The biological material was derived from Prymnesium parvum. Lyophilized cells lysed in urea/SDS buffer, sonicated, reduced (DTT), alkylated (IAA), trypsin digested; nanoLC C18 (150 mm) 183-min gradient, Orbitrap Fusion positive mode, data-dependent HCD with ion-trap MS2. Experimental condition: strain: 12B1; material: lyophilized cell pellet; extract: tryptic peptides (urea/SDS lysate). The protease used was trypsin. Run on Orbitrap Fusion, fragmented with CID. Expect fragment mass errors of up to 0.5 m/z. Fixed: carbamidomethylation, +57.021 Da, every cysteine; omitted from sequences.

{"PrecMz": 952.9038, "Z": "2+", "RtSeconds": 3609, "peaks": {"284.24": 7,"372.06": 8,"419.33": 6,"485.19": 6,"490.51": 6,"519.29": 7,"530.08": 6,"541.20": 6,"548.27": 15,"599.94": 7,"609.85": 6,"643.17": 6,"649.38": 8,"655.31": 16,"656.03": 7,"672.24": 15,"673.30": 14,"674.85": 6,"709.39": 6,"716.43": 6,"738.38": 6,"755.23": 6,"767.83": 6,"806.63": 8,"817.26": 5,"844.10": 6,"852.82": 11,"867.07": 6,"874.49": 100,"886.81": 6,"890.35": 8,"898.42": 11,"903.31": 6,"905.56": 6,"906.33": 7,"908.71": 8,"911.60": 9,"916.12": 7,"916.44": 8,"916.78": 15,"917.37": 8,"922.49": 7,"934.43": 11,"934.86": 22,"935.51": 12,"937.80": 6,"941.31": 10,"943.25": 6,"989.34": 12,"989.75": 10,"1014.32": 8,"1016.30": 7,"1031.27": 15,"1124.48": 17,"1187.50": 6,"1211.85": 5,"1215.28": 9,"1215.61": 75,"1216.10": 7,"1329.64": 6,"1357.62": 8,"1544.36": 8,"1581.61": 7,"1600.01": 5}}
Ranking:
  EATCNNPEDPQTELMR | 99%
Formula: C75H121N23O31S2
Error: -5.8 ppm
Bonds covered: 7 of 15
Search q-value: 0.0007
Order not shown by the fragments: E1-A2, T3-N6, P7-E8, P10-Q11, L14-R16
Assigned peaks:
874.49  y7
1215.61  y10
672.24  b6-H2O
548.27  y4 or a5
1031.27  b9
989.34  y8
852.82  y14^2+
898.42  b8-H2O
1357.62  b12
649.38  y5
916.44  b8
1014.32  b9-NH3
284.24  b3-H2O
1581.61  b14-H2O
419.33  y3